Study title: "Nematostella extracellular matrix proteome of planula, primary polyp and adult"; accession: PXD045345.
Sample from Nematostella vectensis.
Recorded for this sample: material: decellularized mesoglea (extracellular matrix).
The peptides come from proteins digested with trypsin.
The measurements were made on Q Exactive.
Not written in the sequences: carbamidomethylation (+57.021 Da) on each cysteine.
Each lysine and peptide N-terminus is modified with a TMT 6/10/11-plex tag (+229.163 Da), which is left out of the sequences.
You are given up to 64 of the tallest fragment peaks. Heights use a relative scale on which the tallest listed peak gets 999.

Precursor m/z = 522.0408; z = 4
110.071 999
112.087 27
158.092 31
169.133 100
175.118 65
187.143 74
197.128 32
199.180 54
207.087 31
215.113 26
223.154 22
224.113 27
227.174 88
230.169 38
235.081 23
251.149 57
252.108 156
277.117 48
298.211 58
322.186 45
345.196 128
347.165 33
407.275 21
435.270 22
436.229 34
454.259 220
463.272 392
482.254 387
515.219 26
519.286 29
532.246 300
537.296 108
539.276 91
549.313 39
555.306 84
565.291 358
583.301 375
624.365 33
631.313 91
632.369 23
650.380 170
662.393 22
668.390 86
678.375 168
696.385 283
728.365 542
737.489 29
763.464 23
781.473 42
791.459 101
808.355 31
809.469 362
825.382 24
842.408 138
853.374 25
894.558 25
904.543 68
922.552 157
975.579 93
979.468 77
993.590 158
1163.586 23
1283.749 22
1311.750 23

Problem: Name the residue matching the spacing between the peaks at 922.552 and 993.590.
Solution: Measured gap 71.038 versus residue mass 71.037: a match to alanine (A).

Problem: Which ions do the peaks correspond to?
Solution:
* 110.071 = imm. H
* 728.365 = y_7
* 482.254 = b_2
* 583.301 = b_3
* 809.469 = b_5
* 565.291 = b_3-H2O
* 532.246 = y_5
* 696.385 = b_4
* 454.259 = a_2
* 678.375 = b_4-H2O
* 993.590 = b_7
* 922.552 = b_6
* 252.108 = int. HN
* 842.408 = y_8
* 345.196 = b_1
* 791.459 = b_5-H2O
* 169.133 = int. PV-CO
* 975.579 = b_7-H2O
* 631.313 = y_6
* 227.174 = int. LL
* 668.390 = a_4
* 555.306 = a_3
* 979.468 = y_9
* 904.543 = b_6-H2O
* 175.118 = y_1
* 298.211 = int. LLA
* 251.149 = int. LH
* 199.180 = int. LL-CO
* 322.186 = int. ALH
* 781.473 = a_5
* 230.169 = intact tag
* 436.229 = int. ALHN
* 347.165 = y_3
* 197.128 = int. PV
* 158.092 = y_1-NH3
* 112.087 = imm. R-NH3
* 224.113 = int. HN-CO
* 215.113 = y_2-NH3
* 515.219 = y_5-NH3
* 894.558 = a_6
* 825.382 = y_8-NH3
* 1163.586 = y_11
* 435.270 = int. LALH
* 223.154 = int. LH-CO

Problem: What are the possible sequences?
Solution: DHTLLLALHNPVGQDGR
Posterior probability: 0.99
Not ruled out: none in contention

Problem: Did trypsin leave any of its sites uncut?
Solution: No missed sites.

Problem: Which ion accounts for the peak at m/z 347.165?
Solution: For m/z 347.165, the assignment is y_3: the last 3 residues (DGR), charge 1+.